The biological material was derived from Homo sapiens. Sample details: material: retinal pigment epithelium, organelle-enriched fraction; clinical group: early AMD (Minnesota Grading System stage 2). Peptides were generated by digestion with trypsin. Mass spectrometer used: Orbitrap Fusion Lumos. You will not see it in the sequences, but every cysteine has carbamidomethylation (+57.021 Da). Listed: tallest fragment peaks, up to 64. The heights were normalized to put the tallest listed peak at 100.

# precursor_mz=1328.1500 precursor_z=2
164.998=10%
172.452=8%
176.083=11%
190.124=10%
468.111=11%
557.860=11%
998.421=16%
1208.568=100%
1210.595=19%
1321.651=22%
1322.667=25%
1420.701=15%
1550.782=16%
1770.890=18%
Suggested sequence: TIIDNTDLGYEVLPINTQYEGMR
Confidence in the match: tentative
Assigned peaks: 998.421 -> y8 | 1208.568 -> y10 | 1321.651 -> y11 | 1420.701 -> y12